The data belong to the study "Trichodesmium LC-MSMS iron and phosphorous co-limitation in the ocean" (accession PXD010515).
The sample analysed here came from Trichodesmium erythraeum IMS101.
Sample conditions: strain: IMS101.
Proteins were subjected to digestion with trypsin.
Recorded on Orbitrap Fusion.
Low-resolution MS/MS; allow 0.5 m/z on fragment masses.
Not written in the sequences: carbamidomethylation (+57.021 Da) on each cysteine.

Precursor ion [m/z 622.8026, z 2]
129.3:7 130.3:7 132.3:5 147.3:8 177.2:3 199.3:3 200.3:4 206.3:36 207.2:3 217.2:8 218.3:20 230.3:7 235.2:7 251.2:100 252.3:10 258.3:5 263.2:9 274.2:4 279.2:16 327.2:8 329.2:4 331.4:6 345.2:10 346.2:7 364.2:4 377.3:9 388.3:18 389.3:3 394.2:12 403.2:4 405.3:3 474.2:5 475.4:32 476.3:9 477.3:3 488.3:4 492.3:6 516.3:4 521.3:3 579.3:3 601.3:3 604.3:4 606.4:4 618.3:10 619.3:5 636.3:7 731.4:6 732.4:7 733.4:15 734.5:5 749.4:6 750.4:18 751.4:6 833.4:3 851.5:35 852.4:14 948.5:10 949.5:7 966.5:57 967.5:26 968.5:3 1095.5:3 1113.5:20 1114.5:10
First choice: MFDTQFSGIAK - 99%
Precursor mass error: -0.0 ppm; Intensity explained: 66%; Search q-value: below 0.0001; Protein's organism: Trichodesmium erythraeum; Measured neutral mass: 1243.591 Da; Residues whose order the peaks leave open: Q5-F6
Identified fragments: 251.2 a2, 966.5 y9, 851.5 y8, 475.4 y5, 967.5 y9+i, 218.3 y2, 1113.5 y10, 388.3 y4, 750.4 y7, 279.2 b2, 733.4 y7-NH3, 852.4 y8+i, 394.2 b3, 1114.5 y10+i, 948.5 y9-H2O, 476.3 y5+i, 147.3 y1, 732.4 y7-H2O, 331.4 y3, 751.4 y7+i, 734.5 y7-NH3+i, 604.3 y6-H2O, 200.3 y2-H2O, 606.4 b5-NH3, 1095.5 y10-H2O, 833.4 y8-H2O, 389.3 y4+i